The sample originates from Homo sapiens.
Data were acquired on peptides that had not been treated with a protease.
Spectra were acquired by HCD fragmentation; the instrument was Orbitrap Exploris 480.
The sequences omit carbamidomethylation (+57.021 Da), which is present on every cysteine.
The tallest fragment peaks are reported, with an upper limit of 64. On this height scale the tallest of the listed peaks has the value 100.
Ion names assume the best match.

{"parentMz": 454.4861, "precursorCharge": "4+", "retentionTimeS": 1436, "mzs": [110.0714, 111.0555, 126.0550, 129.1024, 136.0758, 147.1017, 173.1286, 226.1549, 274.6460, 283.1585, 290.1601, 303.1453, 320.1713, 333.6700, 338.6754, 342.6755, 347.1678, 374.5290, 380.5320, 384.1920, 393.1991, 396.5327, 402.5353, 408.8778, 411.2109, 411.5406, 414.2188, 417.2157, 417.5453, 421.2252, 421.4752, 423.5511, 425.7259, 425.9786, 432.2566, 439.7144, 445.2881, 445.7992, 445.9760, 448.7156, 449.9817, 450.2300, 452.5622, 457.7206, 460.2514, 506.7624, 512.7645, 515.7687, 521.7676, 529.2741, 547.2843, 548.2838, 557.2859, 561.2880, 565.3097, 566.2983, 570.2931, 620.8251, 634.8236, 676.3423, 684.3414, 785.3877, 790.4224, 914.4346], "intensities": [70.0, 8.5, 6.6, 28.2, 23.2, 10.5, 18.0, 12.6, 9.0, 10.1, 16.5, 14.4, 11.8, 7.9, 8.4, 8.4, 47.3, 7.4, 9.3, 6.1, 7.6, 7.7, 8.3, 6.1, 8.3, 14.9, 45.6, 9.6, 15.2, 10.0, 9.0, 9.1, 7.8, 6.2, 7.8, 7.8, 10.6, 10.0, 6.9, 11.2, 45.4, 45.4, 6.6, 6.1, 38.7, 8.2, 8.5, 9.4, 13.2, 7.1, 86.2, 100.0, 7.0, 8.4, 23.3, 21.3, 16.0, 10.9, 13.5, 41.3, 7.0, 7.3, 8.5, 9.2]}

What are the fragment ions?
y_3: 347.17
y_4: 460.25
y_5: 547.28
y_6: 684.34
y_6++: 342.68
y_7: 785.39
y_7++: 393.20
y_8: 914.43
y_8++: 457.72
y_9++: 521.77
y_10++: 570.29
y_10+++: 380.53
b_2: 320.17
b_4: 548.28
b_4++: 274.65
b_5: 676.34
b_5++: 338.68
b_8++: 515.77
b_9++: 566.30
b_10++: 634.82
b_10+++: 423.55
b_11+++: 452.56
y_5-H2O: 529.27
y_6-H2O++: 333.67
y_7-H2O++: 384.19
y_8-H2O++: 448.72
y_9-H2O++: 512.76
b_2-NH3: 303.15
b_8-H2O++: 506.76
b_9-H2O++: 557.29
precursor-H2O++++: 449.98
precursor-NH3++++: 450.23
int. PK: 226.15
H immonium: 110.07
Y immonium: 136.08

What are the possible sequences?
  YRIDQPKETHSIGRD (prob. 0.99)

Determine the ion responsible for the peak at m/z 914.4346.
What appears at m/z 914.4346 is y_8, namely the last 8 residues (ETHSIGRD), charge 1+.